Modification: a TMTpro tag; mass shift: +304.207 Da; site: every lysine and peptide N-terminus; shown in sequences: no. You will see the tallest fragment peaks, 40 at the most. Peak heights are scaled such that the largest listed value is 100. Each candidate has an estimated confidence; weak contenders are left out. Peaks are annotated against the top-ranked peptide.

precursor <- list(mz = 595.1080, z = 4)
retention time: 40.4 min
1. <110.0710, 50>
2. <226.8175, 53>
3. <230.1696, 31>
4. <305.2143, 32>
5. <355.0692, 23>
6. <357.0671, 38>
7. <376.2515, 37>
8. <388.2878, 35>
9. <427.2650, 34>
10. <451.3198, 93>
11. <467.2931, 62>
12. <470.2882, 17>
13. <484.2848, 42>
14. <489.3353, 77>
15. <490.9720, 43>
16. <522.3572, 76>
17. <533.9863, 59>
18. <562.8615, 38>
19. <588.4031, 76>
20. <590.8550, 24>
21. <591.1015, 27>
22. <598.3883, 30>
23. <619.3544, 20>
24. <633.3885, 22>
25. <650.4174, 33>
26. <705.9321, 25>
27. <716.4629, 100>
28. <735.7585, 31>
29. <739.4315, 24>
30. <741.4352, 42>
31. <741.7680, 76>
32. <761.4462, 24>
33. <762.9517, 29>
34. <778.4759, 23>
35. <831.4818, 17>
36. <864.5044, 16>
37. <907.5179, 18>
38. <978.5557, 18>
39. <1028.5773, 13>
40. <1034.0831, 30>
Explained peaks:
* 451.3198 = y1 +K
* 522.3572 = y2 +A
* 650.4174 = y3 +Q
* 778.4759 = y4 +Q
* 907.5179 = y5 +E
* 978.5557 = y6 +A
* 705.9321 = y7++ +K
* 762.9517 = y8++ +N
* 831.4818 = y9++ +H
* 376.2515 = b1 +A
* 489.3353 = b2 +L
* 588.4031 = b3 +V
* 716.4629 = b4 +Q
* 427.2650 = b5++ +H
* 484.2848 = b6++ +N
* 467.2931 = b7+++ +K
* 490.9720 = b8+++ +A
* 533.9863 = b9+++ +E
* 864.5044 = b10++ +Q
* 619.3544 = b11+++ +Q
* 633.3885 = y3-NH3
* 761.4462 = y4-NH3
* 590.8550 = precursor-NH3++++
* 110.0710 = immonium H
* 305.2143 = intact tag
* 591.1015 = precursor-NH3++++ 13C
Best candidate: ALVQHNKAEQQAK
Match confidence: firm
Lower-ranked matches: -
Theoretical neutral mass: 2376.4059 Da
Precursor error: -1.3 ppm
Share of listed intensity explained: 69%
Order not fixed by the main ion series: none

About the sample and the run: The protein sample was treated with trypsin for digestion. Mass spectrometer: Orbitrap Fusion Lumos.